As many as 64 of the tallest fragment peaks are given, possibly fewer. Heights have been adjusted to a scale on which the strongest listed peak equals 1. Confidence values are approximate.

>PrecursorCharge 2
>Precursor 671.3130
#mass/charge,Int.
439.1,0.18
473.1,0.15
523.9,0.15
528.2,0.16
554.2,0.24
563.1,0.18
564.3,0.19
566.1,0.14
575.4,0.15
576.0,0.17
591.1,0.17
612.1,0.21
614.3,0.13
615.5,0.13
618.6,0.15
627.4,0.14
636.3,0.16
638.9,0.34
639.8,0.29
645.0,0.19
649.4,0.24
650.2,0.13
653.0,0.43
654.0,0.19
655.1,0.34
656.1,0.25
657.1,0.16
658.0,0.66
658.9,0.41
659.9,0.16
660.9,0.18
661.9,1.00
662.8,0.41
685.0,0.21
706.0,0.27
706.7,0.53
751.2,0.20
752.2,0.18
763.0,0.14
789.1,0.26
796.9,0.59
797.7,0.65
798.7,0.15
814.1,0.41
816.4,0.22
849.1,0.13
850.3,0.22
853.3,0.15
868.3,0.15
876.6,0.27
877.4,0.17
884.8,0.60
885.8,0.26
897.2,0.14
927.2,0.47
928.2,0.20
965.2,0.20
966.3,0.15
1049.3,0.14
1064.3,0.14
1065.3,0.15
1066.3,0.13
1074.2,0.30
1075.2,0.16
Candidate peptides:
#1 GPIM(ox)LEMDTYR	probable
PTMs: oxidation on M4
Elemental formula: C57H92N14O19S2
Precursor mass error: +0.7 ppm
Intensity explained: 21%
Cleavages seen: 6 of 10
From protein: Pyruvate dehydrogenase E1 component subunit alpha (KP509_03G022900, A0A8T2UXU2)
Position in protein: 286-296
Protein's organism: Ceratopteris richardii
Order not fixed by the main ion series: G1-I3, T9-R11
Marked peaks: 439.1 y3, 554.2 y4, 685.0 y5, 814.1 y6, 927.2 y7, 1074.2 y8, 528.2 b5, 661.9 prec-H2O^2, 928.2 y7 13C, 1075.2 y8 13C

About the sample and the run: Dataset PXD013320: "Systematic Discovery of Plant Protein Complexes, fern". The sample comes from Ceratopteris richardii. Native protein complexes of fern (Ceratopteris richardii) frond extract were separated by size exclusion chromatography to profile co-fractionating proteins. Runs are consecutive fractions of a single separation, with no treatment comparison. The sample: run type: fraction series; material: frond extract; extract: native extract, size exclusion chromatography. Protease for the digest: trypsin. Note that the instrument was Orbitrap Fusion. The fragment scans are low resolution (about ±0.5 m/z).